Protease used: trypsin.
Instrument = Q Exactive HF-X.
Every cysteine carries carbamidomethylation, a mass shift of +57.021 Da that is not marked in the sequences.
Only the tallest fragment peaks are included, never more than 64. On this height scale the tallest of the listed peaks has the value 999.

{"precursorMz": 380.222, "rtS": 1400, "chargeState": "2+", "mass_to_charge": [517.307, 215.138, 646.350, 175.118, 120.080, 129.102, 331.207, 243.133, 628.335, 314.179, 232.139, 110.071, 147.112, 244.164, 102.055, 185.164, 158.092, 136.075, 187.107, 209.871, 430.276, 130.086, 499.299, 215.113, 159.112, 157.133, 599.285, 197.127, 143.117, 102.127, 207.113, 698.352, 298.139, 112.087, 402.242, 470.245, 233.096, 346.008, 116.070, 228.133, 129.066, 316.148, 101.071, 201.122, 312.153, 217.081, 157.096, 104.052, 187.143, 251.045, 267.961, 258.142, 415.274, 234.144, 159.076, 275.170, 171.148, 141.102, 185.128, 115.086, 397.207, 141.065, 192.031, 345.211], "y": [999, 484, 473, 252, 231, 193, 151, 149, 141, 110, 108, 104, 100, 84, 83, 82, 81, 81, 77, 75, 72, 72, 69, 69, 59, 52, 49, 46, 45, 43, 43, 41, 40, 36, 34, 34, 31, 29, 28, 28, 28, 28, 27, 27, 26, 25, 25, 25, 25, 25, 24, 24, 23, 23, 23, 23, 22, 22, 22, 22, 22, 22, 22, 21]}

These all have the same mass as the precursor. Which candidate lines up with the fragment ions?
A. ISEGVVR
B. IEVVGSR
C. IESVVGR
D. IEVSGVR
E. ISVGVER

C
Matched b and y fragment ions: 4 for A, 4 for B, 7 for C, 5 for D and 3 for E.

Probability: 99%
Matched peaks: 102.055 (imm. E), 112.087 (imm. R-NH3), 129.102 (internal VG-CO), 157.096 (internal VG), 158.092 (y1-NH3), 159.112 (internal SV-CO), 175.118 (y1), 187.107 (internal SV), 215.113 (y2-NH3), 215.138 (a2), 217.081 (internal ES), 232.139 (y2), 243.133 (b2), 298.139 (internal ESV-H2O), 312.153 (b3-H2O), 314.179 (y3-NH3), 316.148 (internal ESV), 331.207 (y3), 430.276 (y4), 499.299 (y5-H2O), 517.307 (y5), 628.335 (y6-H2O), 646.350 (y6)